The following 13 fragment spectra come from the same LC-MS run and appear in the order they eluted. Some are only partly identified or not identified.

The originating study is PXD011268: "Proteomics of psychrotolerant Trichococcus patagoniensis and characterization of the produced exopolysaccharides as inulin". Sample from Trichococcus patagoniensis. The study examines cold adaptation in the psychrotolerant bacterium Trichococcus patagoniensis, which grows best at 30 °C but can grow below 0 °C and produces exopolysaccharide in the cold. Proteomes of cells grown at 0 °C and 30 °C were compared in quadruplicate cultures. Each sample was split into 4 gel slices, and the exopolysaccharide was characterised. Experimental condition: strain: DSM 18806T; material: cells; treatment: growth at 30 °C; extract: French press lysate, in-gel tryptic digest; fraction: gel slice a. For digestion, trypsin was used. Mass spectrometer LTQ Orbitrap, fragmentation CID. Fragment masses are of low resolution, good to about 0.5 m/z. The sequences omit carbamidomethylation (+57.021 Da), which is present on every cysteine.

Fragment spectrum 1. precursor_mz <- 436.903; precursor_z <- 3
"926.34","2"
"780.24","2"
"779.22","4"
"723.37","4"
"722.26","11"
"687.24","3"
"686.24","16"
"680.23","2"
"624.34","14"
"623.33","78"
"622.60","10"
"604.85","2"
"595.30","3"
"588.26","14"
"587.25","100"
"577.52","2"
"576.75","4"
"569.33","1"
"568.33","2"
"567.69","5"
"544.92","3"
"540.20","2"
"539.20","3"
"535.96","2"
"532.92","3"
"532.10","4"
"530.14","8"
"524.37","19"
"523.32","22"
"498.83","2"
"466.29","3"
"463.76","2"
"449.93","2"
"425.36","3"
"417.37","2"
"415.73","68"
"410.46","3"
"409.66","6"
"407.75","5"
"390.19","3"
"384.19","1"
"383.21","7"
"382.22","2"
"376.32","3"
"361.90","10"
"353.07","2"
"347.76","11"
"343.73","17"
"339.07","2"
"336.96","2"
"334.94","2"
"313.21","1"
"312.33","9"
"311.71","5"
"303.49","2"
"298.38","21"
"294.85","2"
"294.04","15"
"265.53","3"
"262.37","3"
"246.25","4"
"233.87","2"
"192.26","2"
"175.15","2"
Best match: GVRPNVVGM[Oxidation]HAR
Confidence in the match: 99%
Explained intensity: 60% | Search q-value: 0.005 | Protein's organism: Trichococcus patagoniensis
What each peak is: y2 (246.25); y3 (383.21); y4 (530.14); y5 (587.25); y5^2 (294.04); y6 (686.24); y6^2 (343.73); y9^2 (498.83); y10^2 (576.75); b6 (623.33); b6^2 (312.33); b7 (722.26); b7^2 (361.90); b8^2 (390.19); b10-H2O^2 (523.32); y3 isotope (384.19); y5 isotope (588.26); b6 isotope (624.34); y6 isotope (687.24); b7 isotope (723.37)

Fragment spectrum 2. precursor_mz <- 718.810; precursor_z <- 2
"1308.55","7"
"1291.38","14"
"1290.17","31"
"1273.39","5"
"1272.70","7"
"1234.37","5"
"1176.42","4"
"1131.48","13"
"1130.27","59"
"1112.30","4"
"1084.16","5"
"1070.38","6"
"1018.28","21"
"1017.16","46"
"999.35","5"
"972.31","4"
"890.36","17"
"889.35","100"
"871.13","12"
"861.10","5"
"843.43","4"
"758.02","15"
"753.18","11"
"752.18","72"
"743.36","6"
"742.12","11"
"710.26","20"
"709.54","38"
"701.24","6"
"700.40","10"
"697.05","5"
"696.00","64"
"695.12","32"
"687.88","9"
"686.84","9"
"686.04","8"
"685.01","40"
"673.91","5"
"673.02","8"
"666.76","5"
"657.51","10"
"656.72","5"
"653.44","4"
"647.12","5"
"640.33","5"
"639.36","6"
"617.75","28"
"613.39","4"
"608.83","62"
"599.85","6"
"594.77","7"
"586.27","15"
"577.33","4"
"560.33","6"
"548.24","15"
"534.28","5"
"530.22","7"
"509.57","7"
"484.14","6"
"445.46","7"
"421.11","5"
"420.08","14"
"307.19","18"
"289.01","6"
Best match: SDS[Formyl]TEHGFQLCK
Confidence in the match: 80%
Could also be: SDST[Formyl]EHGFQLCK [10%]
The site of the modification is ambiguous.
Protein's organism: Trichococcus patagoniensis
What each peak is for the leading candidate: y2 (307.19); y3 (420.08); y4 (548.24); y5 (695.12); y6 (752.18); y7 (889.35); y9^2 (560.33); y10 (1234.37); y10^2 (617.75); b6 (685.01); b7 (742.12); b9 (1017.16); b10 (1130.27); b11 (1290.17); y2-H2O (289.01); y10-H2O^2 (608.83); b8-H2O (871.13); b9-H2O (999.35); b10-H2O (1112.30); b11-NH3 (1273.39); a8 (861.10); prec-H2O^2 (709.54); y3 isotope (421.11); b6 isotope (686.04); y6 isotope (753.18); y7 isotope (890.36)

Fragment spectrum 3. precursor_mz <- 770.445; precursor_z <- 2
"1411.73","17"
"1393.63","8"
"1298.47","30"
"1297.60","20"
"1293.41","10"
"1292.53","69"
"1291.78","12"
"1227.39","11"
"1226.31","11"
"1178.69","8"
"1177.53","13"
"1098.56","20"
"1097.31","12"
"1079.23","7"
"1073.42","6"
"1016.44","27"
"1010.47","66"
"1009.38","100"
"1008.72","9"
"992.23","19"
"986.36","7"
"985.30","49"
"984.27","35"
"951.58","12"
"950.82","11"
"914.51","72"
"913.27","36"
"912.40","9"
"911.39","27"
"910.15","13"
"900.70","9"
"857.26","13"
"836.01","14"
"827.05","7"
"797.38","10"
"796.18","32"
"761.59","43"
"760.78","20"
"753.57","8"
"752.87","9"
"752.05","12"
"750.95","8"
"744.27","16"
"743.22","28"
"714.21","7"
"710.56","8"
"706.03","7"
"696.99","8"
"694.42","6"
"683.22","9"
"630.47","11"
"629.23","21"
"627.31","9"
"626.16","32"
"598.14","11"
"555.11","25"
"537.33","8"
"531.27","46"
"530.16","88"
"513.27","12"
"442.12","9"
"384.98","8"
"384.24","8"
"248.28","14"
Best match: KIAELAGLNVPAN[Deamidated]TK
Confidence in the match: 55%
Could also be: KIAELAGLN[Deamidated]VPANTK [40%]
The site of the modification is ambiguous.
Protein's organism: Trichococcus patagoniensis
What each peak is for the leading candidate: y8 (857.26); y9 (914.51); y10 (985.30); y11 (1098.56); y13 (1298.47); y14 (1411.73); y14^2 (706.03); b4 (442.12); b5 (555.11); b6 (626.16); b7 (683.22); b8 (796.18); b9 (910.15); b10 (1009.38); b12 (1177.53); b13 (1292.53); b5-H2O (537.33); a6 (598.14); prec-H2O^2 (761.59); b6 isotope (627.31); b8 isotope (797.38); y10 isotope (986.36); b10 isotope (1010.47); b12 isotope (1178.69); b13 isotope (1293.41)

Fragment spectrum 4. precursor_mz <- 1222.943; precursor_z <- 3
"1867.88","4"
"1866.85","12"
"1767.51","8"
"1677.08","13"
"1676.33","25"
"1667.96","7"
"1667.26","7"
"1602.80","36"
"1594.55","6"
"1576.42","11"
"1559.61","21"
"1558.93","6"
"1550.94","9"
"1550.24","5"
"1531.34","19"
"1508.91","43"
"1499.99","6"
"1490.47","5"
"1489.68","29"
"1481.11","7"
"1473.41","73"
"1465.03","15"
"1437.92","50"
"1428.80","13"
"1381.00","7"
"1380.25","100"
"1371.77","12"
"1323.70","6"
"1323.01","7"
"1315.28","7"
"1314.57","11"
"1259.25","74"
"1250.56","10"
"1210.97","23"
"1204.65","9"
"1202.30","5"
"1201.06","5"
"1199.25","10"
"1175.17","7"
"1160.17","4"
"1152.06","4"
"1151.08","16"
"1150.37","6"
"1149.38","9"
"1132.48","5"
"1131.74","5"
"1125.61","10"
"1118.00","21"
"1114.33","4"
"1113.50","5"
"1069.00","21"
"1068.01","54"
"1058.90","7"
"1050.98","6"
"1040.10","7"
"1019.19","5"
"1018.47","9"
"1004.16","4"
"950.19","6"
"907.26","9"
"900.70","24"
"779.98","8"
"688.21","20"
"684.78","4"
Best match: SQVFSTAADNQPAVDVHVLQGERPMANDNKTLGR as its M+1 isotope
Confidence in the match: 98%
Explained intensity: 78% | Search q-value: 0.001 | Protein's organism: Trichococcus patagoniensis
What each peak is: y6 (688.21); y14^2 (779.98); y16^2 (900.70); y17^2 (950.19); y18^2 (1018.47); y19^2 (1068.01); y20^2 (1125.61); y21^2 (1175.17); y22^2 (1210.97); y23^2 (1259.25); y24^2 (1323.01); y25^2 (1380.25); y26^2 (1437.92); y27^2 (1473.41); y28^2 (1508.91); y29^2 (1559.61); y30^2 (1602.80); y31^2 (1676.33); y31^3 (1118.00); y32^3 (1151.08); b9 (907.26); b11 (1149.38); b15 (1531.34); b17 (1767.51); b18 (1866.85); b28^2 (1489.68); y19-H2O^2 (1058.90); y26-H2O^2 (1428.80); y29-H2O^2 (1550.24); y31-H2O^2 (1667.26); b11-NH3 (1132.48); y23-NH3^2 or y23-H2O^2 (1250.56); y24-NH3^2 or y24-H2O^2 (1314.57); b11 isotope (1150.37); b18 isotope (1867.88)

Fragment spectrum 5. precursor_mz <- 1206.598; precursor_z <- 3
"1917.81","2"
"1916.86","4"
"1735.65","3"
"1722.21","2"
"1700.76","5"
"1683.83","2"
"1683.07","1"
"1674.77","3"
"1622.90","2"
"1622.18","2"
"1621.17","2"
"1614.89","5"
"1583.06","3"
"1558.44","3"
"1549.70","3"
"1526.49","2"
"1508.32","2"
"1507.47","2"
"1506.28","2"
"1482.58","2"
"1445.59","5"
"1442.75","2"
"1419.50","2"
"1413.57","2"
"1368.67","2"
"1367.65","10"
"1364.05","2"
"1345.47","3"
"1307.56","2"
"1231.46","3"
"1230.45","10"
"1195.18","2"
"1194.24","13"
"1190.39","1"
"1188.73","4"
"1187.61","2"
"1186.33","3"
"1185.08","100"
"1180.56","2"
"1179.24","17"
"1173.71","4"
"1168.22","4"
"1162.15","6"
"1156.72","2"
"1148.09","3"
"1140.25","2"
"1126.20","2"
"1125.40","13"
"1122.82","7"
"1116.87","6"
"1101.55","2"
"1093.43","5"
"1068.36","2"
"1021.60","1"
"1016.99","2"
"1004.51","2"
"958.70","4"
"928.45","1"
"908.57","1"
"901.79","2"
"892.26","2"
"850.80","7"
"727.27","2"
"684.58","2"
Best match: GGHHLNVNVFNRETLLDAM[Oxidation]DHPENYPQLTIR as its M+1 isotope
Confidence in the match: 85%
Could also be: GGHHLNVNVFN[Deamidated]RETLLDAM[Oxidation]DHPENYPQLTIR [10%]
Deamidation and a 13C precursor both add about 1 Da.
Explained intensity: 56% | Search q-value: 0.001 | Protein's organism: Trichococcus patagoniensis
What each peak is for the leading candidate: y6 (727.27); y8 (1004.51); y10 (1230.45); y11 (1367.65); y12 (1482.58); y14 (1700.76); y14^2 (850.80); b17 (1916.86); b20^2 (1125.40); b21^2 (1194.24); b25^2 (1445.59); b21-H2O^2 (1185.08); y10 isotope (1231.46); y11 isotope (1368.67); b17 isotope (1917.81)

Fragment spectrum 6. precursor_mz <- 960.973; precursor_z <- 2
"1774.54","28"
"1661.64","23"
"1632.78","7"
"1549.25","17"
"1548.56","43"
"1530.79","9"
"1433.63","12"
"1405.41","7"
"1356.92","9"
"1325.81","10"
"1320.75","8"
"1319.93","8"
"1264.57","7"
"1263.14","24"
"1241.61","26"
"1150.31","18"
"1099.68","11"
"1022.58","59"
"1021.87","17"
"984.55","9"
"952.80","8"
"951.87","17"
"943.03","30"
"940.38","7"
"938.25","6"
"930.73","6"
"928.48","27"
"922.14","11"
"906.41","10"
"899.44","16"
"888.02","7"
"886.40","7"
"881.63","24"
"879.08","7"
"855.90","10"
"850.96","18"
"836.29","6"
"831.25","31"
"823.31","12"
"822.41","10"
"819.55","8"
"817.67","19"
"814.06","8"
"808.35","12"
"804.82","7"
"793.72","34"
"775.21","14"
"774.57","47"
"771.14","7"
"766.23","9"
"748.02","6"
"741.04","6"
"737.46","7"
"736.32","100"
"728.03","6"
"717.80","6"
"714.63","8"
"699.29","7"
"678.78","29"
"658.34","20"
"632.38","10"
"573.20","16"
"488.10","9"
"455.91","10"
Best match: YGNN[Deamidated]DDRADQIGIDLLK
Confidence in the match: 80%
Could also be: YGN[Deamidated]NDDRADQIGIDLLK [20%]
The site of the modification is ambiguous.
Protein's organism: Trichococcus patagoniensis
What each peak is for the leading candidate: y4 (488.10); y6 (658.34); y8 (899.44); y11 (1241.61); y12^2 (678.78); y13^2 (736.32); y14^2 (793.72); y15^2 (850.96); b7 (836.29); b10 (1150.31); b11^2 (632.38); b13 (1433.63); b14 (1548.56); b14^2 (774.57); b15 (1661.64); b15^2 (831.25); b16^2 (888.02); prec-H2O^2 (951.87)

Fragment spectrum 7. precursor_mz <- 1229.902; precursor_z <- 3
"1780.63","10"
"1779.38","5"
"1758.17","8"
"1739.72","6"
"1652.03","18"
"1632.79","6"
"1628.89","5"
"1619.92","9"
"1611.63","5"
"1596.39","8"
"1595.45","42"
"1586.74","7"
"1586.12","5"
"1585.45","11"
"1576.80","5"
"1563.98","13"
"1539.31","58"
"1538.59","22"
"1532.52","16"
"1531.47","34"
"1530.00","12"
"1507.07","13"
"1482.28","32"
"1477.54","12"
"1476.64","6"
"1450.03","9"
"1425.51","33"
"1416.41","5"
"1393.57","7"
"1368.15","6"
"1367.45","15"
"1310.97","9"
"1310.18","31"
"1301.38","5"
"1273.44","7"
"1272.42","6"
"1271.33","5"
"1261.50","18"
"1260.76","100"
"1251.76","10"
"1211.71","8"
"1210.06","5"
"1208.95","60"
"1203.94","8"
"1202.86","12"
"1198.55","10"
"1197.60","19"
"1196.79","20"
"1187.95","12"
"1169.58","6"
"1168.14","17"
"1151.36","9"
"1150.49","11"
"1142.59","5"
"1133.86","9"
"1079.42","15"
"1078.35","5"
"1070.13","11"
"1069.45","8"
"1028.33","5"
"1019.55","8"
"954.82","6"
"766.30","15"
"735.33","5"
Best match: AGSGLLLNLDDVPQRETEM[Oxidation]TPYEMM[Dioxidation]LSESQER
Confidence in the match: 45%
Could also be: AGSGLLLNLDDVPQRETEM[Oxidation]TPYEM[Dioxidation]MLSESQER [40%]
The site of the modification is ambiguous.
Protein's organism: Trichococcus patagoniensis
What each peak is for the leading candidate: y6 (735.33); y9 (1142.59); y10 (1271.33); y12 (1531.47); y13 (1632.79); y20^2 (1260.76); y21^2 (1310.18); y22^2 (1367.45); y23^2 (1425.51); y25^2 (1538.59); y26^2 (1595.45); y27^2 (1652.03); y30^2 (1780.63); b11 (1069.45); b14 (1393.57); b20^2 (1079.42); b22^2 (1208.95); b26^2 (1477.54); b28^2 (1585.45); b29^2 (1628.89); y20-H2O^2 (1251.76); b12-H2O (1150.49); b19-H2O^2 (1019.55); b29-H2O^2 (1619.92); y17^2 or b20-H2O^2 (1070.13); b12-H2O isotope (1151.36); y12 isotope (1532.52)

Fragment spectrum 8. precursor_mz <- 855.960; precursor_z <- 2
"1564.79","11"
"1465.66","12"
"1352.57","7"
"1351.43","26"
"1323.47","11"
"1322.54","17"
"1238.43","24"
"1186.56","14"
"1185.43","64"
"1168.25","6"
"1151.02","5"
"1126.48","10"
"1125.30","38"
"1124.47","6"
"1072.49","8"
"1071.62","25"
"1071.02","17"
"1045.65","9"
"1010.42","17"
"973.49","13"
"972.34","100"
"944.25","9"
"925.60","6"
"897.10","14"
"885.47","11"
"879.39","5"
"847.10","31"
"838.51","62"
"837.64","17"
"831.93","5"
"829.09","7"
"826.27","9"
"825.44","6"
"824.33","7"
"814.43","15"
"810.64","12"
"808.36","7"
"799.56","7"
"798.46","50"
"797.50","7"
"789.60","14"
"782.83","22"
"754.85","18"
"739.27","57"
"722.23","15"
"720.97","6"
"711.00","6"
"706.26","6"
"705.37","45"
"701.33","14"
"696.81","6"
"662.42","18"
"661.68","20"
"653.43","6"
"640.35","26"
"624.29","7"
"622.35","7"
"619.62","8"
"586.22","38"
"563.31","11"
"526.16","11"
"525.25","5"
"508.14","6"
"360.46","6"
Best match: N[Deamidated]SVSHNVSALDLLNVK
Confidence in the match: 99%
Explained intensity: 77% | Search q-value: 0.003 | Protein's organism: Trichococcus patagoniensis
What each peak is: y5 (586.22); y6 (701.33); y7 (814.43); y8 (885.47); y9 (972.34); y10 (1071.62); y11 (1185.43); y12 (1322.54); y12^2 (661.68); y13^2 (705.37); y14^2 (754.85); y15^2 (798.46); b5 (526.16); b6 (640.35); b7 (739.27); b8 (826.27); b9 (897.10); b10 (1010.42); b11 (1125.30); b11^2 (563.31); b12 (1238.43); b12^2 (619.62); b13 (1351.43); b14 (1465.66); b15 (1564.79); b15^2 (782.83); y7-NH3 (797.50); b5-H2O (508.14); b7-H2O (720.97); b7-NH3 (722.23); b8-H2O (808.36); b9-H2O (879.39); a7 (711.00); prec-H2O^2 (847.10); y9 isotope (973.49); y10 isotope (1072.49); b11 isotope (1126.48); y11 isotope (1186.56); y12 isotope (1323.47); b13 isotope (1352.57)

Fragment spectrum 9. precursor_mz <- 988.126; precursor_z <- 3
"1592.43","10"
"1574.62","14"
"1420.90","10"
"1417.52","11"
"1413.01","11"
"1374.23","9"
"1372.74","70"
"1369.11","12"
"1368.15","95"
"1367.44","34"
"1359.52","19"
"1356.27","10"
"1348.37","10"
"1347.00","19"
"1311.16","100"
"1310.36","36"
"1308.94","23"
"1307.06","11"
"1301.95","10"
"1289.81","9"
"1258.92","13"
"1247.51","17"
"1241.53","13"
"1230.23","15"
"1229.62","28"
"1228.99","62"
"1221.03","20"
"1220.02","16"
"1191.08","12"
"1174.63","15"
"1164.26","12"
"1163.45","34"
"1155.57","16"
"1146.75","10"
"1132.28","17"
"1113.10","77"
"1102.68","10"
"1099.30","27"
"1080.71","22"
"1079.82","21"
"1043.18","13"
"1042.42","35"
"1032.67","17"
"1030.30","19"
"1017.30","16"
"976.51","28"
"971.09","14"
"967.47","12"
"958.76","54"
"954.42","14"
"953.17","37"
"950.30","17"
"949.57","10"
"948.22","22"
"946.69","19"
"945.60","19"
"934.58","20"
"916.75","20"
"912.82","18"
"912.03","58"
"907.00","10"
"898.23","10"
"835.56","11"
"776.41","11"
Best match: NLNYMELDFTKFNSLTNEGDHMEAK as its M+1 isotope
Confidence in the match: 70%
Could also be: NLNYMELDFTKFNSLTN[Deamidated]EGDHMEAK [10%]; other [20%]
Deamidation and a 13C precursor both add about 1 Da.
What each peak is for the leading candidate: y9 (1030.30); y18^2 (1042.42); y19^2 (1099.30); y20^2 (1163.45); y21^2 (1228.99); y22^2 (1310.36); y23^2 (1367.44); b10 (1241.53); b23^2 (1372.74)

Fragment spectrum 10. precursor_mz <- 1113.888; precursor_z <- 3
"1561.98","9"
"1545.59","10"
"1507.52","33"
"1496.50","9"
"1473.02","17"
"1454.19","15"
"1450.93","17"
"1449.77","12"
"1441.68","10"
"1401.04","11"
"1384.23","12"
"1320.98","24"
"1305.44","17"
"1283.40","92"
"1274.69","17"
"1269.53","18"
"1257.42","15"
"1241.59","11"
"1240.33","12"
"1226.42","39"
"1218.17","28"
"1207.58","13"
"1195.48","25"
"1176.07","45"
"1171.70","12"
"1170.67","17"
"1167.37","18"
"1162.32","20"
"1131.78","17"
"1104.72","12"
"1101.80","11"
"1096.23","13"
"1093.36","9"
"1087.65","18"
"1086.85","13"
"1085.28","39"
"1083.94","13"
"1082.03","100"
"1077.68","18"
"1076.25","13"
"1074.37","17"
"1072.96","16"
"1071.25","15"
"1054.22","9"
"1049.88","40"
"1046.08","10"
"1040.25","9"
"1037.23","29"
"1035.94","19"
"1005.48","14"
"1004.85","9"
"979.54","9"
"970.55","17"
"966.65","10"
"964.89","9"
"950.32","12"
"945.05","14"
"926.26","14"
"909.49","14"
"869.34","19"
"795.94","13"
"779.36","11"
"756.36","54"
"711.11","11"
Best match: unknown

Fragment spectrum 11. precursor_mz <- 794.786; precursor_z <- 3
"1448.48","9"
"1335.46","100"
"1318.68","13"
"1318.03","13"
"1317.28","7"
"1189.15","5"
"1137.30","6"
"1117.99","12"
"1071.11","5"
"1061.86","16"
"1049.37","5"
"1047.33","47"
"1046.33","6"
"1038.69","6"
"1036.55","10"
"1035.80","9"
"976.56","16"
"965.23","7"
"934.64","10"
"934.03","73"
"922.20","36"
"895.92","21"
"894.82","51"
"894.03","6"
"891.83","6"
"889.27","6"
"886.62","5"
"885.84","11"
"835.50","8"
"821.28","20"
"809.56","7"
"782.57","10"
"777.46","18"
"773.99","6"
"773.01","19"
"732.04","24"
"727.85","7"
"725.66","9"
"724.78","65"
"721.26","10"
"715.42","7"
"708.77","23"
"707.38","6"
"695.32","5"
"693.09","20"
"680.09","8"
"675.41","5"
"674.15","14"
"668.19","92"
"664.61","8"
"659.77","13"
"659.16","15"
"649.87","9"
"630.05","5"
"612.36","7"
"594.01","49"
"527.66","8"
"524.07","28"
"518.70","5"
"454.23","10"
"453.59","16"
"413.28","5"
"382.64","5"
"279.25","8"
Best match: VAAPVGVVAGIIPTTNPT[Formyl]STTIFK
Confidence in the match: 30%
Could also be: VAAPVGVVAGIIPTTNPTS[Formyl]TTIFK [25%]; VAAPVGVVAGIIPTTNPTST[Formyl]TIFK [15%]; VAAPVGVVAGIIPTTNPTSTT[Formyl]IFK [15%]; other [15%]
The site of the modification is ambiguous.
Protein's organism: Trichococcus patagoniensis
What each peak is for the leading candidate: y8 (922.20); y9^2 (518.70); y10 (1137.30); y12 (1335.46); y12^2 (668.19); y13 (1448.48); y13^2 (724.78); y15^2 (809.56); y17^2 (894.82); y21^2 (1071.11); b7 (594.01); b8 (693.09); b10 (821.28); b12 (1047.33); b12^2 (524.07); b15^2 (674.15); y12-H2O^2 (659.16); y17-H2O^2 (885.84); y21-H2O^2 (1061.86); b15-H2O^2 (664.61); b22-H2O^2 (1035.80)

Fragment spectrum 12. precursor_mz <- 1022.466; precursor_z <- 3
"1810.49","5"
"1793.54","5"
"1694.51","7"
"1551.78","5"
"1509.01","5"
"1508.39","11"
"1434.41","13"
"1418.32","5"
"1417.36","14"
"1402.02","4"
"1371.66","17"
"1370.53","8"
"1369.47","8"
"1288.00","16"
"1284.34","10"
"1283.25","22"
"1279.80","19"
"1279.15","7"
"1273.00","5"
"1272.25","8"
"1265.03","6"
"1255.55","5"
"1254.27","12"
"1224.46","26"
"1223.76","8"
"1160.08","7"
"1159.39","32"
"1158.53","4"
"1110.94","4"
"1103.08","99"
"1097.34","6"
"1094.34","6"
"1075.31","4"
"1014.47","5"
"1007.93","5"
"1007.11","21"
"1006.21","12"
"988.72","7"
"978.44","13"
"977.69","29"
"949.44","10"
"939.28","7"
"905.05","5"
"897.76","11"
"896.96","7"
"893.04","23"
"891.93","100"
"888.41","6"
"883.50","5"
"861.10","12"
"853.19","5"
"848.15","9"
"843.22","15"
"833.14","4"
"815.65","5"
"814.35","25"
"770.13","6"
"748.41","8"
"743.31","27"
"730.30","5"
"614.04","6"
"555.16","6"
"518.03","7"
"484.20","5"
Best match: TPEYQELYSGDPQWVT[Formyl]ESIAGMAHDGR
Confidence in the match: 70%
Could also be: TPEYQELYSGDPQWVTES[Formyl]IAGMAHDGR [20%]
The site of the modification is ambiguous.
Protein's organism: Trichococcus patagoniensis
What each peak is for the leading candidate: y4 (484.20); y5 (555.16); y7 (743.31); y8 (814.35); y10 (1014.47); y12 (1272.25); y13 (1371.66); y16^2 (891.93); y17^2 (949.44); y18^2 (977.69); y20^2 (1103.08); y21^2 (1159.39); y22^2 (1224.46); y23^2 (1288.00); y24^2 (1369.47); y25^2 (1434.41); b7 (861.10); b11 (1283.25); b13 (1508.39); b14 (1694.51); b14^2 (848.15); b15 (1793.54); b15^2 (897.76); b25^2 (1417.36); b8-H2O (1006.21); b15-H2O^2 (888.41); y15^2 or b7-H2O (843.22); b11 isotope (1284.34)

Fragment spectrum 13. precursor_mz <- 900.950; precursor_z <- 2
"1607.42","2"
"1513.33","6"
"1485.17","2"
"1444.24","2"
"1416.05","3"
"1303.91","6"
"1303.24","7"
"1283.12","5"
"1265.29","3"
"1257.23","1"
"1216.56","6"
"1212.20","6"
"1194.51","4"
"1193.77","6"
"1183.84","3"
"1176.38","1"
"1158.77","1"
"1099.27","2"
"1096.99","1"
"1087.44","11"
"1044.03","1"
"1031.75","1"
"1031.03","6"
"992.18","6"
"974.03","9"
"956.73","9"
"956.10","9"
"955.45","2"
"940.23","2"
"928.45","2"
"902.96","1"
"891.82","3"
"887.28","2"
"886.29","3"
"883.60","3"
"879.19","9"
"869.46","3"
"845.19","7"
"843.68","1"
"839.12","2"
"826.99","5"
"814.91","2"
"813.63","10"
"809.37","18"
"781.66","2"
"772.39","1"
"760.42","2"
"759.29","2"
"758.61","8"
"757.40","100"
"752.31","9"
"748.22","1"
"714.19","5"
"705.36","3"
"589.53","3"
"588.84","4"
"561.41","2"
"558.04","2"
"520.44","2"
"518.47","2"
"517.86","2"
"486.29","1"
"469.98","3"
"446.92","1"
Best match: SSIPLSEMFGYAT[Formyl]TLR
Confidence in the match: 45%
Could also be: SSIPLSEMFGYATT[Formyl]LR [45%]
The site of the modification is ambiguous.
Protein's organism: Trichococcus patagoniensis
What each peak is for the leading candidate: y6 (752.31); y7 (809.37); y8 (956.10); y9 (1087.44); y11 (1303.24); y13^2 (757.40); y14^2 (813.63); b7 (714.19); b8 (845.19); b9 (992.18); b11 (1212.20); b9-H2O (974.03); b11-H2O (1194.51); b12-H2O (1265.29); prec-H2O^2 (891.82)